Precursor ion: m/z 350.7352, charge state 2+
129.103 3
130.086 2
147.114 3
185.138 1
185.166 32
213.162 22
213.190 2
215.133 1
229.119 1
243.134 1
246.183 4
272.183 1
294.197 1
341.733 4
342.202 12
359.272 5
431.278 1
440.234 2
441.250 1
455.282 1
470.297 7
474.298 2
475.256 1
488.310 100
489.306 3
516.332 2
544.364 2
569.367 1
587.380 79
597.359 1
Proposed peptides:
* LVVKGGK: medium
Neutral mass: 699.456 Da
Fragment assignments: 488.310 (y5), 587.380 (y6), 185.166 (a2), 213.162 (b2), 341.733 (precursor-18^2), 147.114 (y1), 129.103 (y1-18), 130.086 (y1-17), 294.197 (y6^2)

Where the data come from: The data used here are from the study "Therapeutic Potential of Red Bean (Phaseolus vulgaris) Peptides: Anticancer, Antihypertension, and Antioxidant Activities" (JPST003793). This sample is of Homo sapiens origin. The study isolated anticancer peptides from a pepsin hydrolysate of germinated red bean protein and identified RB-8 (LIIPATSTKFL) as active against colorectal and cervical cancer cells. Shotgun proteomics compared CaCO2 and SiHa cells treated with RB-8 at its IC50 for 24 h against untreated cells, in triplicate. Digestion protease: trypsin.